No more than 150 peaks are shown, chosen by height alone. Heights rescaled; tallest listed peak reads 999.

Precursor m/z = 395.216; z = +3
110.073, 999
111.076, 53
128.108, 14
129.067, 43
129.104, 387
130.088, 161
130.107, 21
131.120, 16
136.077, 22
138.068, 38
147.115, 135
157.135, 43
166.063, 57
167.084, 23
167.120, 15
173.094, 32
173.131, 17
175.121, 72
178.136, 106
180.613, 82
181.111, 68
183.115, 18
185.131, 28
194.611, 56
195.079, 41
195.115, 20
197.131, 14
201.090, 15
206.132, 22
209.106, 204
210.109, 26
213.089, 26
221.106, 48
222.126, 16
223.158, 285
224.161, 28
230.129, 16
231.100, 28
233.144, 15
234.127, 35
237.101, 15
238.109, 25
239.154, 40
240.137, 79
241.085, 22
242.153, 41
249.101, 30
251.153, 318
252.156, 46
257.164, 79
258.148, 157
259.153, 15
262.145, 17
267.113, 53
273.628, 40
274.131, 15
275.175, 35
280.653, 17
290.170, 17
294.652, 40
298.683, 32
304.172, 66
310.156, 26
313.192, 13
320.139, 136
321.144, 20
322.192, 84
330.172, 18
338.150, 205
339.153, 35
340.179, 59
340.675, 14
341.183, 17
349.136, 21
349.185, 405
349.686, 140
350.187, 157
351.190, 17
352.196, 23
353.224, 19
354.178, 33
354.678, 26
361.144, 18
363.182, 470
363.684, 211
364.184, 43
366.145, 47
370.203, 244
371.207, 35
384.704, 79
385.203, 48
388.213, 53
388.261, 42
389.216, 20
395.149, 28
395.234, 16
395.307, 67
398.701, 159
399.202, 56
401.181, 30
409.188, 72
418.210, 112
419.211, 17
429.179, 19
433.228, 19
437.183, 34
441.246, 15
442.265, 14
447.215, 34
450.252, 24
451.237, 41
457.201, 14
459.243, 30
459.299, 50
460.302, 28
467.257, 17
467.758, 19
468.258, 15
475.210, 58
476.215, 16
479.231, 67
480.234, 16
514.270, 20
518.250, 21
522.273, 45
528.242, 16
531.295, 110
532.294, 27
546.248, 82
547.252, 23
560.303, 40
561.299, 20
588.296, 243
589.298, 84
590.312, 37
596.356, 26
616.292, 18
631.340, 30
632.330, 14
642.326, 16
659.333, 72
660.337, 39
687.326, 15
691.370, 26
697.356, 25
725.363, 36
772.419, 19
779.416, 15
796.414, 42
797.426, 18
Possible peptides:
#1 HLHAEHALQK: almost certain, 99%
Formula: C52H82N18O14
Intensity explained: 64%
Organism: Drosophila melanogaster
Peak identities: 147.115: y1+, 275.175: y2+, 388.261: y3+, 459.299: y4+, 596.356: y5+, 298.683: y5++, 467.257: y8++, 251.153: b2+, 388.213: b3+, 194.611: b3++, 230.129: b4++, 588.296: b5+, 294.652: b5++, 725.363: b6+, 363.182: b6++, 398.701: b7++, 129.104: y1-H2O+, 130.088: y1-NH3+, 257.164: y2-H2O+, 258.148: y2-NH3+, 290.170: y5-NH3++, 779.416: y7-NH3+, 233.144: b2-H2O+, 370.203: b3-H2O+, 441.246: b4-H2O+, 354.178: b6-H2O++, 223.158: a2+, 560.303: a5+, 157.135: int(AL-CO), 173.094: int(AE-CO), 181.111: int(HA-CO), 185.131: int(AL), 201.090: int(AE), 209.106: int(HA), 242.153: int(LQ), 249.101: int(EH-H2O), 267.113: int(EH), 313.192: int(ALQ), 320.139: int(HAE-H2O), 322.192: int(LHA), 338.150: int(HAE), 409.188: int(AEHA), 450.252: int(HALQ), 451.237: int(LHAE), 475.210: int(HAEH), 110.073: imm H, 111.076: imm H iso1, 130.107: y1-H2O+ iso1, 195.115: b3++ iso1, 210.109: int(HA) iso1, 224.161: a2+ iso1, 252.156: b2+ iso1, 259.153: y2-NH3+ iso1, 321.144: int(HAE-H2O) iso1, 339.153: int(HAE) iso1, 354.678: b6-H2O++ iso1, 363.684: b6++ iso1, 364.184: b6++ iso2, 371.207: b3-H2O+ iso1, 389.216: b3+ iso1, 399.202: b7++ iso1, 460.302: y4+ iso1, 467.758: y8++ iso1, 468.258: y8++ iso2, 476.215: int(HAEH) iso1, 589.298: b5+ iso1

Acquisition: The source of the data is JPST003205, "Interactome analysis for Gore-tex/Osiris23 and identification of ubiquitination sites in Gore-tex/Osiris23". The sample originates from Drosophila melanogaster. Experimental condition: strain: Schneider 2 (S2) cells; material: cultured cells; medium: Sf-900II serum-free medium. enzyme=trypsin.